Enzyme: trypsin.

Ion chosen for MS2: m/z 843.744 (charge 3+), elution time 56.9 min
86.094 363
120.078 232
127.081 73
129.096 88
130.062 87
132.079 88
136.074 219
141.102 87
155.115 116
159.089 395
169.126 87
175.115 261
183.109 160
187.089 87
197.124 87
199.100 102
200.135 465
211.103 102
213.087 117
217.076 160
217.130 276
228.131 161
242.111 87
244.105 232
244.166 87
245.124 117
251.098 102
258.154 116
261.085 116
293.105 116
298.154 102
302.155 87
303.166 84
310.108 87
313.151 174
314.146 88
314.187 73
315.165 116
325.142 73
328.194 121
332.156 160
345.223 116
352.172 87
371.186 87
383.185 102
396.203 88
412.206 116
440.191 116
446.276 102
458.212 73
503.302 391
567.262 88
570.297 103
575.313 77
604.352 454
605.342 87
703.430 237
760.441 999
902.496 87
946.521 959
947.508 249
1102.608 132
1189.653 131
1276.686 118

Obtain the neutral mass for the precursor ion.
2528.210 Da, from (m/z − 1.00728) × 3.

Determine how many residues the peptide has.
Number of residues: 24.

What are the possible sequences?
NISEGDYETPFSSGVWGVTGTAVR
Assignment confidence: 0.99

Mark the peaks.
[(175.12, "y1"), (345.22, "y3"), (446.28, "y4"), (503.30, "y5"), (604.35, "y6"), (703.43, "y7"), (760.44, "y8"), (946.52, "y9"), (1102.61, "y11"), (1189.65, "y12"), (1276.69, "y13"), (228.13, "b2"), (315.17, "b3"), (328.19, "y3-NH3"), (211.10, "b2-NH3"), (298.15, "b3-NH3"), (200.14, "a2"), (86.09, "imm(L/I)"), (120.08, "imm(F)"), (136.07, "imm(Y)")]

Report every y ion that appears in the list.
y1, y3, y4, y5, y6, y7, y8, y9, y11, y12 and y13.

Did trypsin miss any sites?
Count: 0.

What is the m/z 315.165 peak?
Peak m/z 315.165 -> b3: the first 3 residues (NIS), charge 1+.

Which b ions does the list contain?
b2 and b3.